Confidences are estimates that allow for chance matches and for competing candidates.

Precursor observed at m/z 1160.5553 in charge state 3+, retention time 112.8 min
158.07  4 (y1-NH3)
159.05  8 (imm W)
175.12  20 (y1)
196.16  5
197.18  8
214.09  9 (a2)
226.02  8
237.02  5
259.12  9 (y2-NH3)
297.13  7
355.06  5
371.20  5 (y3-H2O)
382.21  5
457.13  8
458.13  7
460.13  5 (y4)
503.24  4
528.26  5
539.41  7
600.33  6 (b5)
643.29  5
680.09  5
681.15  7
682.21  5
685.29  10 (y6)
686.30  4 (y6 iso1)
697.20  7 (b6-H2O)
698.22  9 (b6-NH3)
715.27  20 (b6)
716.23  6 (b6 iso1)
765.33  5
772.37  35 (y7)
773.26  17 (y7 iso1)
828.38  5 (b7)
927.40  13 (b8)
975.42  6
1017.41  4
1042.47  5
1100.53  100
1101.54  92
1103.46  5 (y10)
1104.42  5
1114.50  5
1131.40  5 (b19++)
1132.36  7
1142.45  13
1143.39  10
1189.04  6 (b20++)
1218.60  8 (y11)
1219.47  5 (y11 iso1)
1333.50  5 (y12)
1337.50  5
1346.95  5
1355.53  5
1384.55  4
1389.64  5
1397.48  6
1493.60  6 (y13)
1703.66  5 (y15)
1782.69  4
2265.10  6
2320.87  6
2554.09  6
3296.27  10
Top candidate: QLSRDDIVWTYSGVRPLC[+57.0215]DDESDSPQAITR
Match probability: 0.90
Also possible: none
Modifications: carbamidomethylation on C18
Formula: C147H231N43O53S
Explained intensity: 37%
Backbone bonds with an ion: 13 of 29
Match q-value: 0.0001
Neutral mass: 3478.644 Da
Order not fixed by the main ion series: Q1-D5, W9-R15, P16-L17, E21-D23, P25-Q26, A27-T29

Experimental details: The biological material was derived from Escherichia coli. Experimental condition: material: cells. Peptides were generated by digestion with trypsin. Recorded on Orbitrap Fusion Lumos. Fragment masses are of low resolution, good to about 0.5 m/z.